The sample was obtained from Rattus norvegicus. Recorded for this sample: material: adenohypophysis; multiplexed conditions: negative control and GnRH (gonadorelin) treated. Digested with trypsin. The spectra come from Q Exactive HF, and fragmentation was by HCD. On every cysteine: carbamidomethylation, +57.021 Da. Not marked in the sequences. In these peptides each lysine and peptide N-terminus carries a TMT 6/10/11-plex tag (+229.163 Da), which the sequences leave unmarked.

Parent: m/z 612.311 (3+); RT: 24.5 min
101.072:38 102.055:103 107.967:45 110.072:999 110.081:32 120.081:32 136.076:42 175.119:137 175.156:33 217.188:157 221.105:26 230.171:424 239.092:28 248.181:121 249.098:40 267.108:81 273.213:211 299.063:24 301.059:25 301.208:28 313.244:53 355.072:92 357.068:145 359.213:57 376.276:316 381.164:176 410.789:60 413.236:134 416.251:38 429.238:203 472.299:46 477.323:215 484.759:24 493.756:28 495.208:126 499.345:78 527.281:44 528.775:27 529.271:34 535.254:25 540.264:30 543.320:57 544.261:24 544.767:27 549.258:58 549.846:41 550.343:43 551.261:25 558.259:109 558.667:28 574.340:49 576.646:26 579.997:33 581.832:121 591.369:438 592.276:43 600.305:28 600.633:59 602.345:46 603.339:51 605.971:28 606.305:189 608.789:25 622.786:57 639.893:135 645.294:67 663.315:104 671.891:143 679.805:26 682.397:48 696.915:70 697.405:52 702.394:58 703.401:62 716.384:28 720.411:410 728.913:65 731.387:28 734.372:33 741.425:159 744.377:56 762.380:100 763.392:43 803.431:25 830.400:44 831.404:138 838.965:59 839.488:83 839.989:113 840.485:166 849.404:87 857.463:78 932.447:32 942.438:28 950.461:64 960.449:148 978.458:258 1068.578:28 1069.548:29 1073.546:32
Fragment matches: immonium E (102.055), immonium H (110.072), cleaved tag (230.171), internal EH-H2O (249.098), internal EH (267.108), y1 (376.276), y5^2+ (429.238), y2 (477.323), y6-H2O^2+ (484.759), y6^2+ (493.756), b7-H2O^2+ (549.258), b7^2+ (558.259), y3-NH3 (574.340), y3 (591.369), b2 (592.276), precursor-H2O^3+ (606.305), b8^2+ (622.786), b3-H2O (645.294), b3 (663.315), b9^2+ (679.805), y4-H2O (702.394), y4 (720.411), b4-H2O (744.377), b4 (762.380), b5-H2O (831.404), b5 (849.404), y5 (857.463), a6 (950.461), b6-H2O (960.449), b6 (978.458), y7 (1073.546)
Hits:
1) W[+15.9949]CAVSEHENTK | leaning
Neutral mass: 1833.911 Da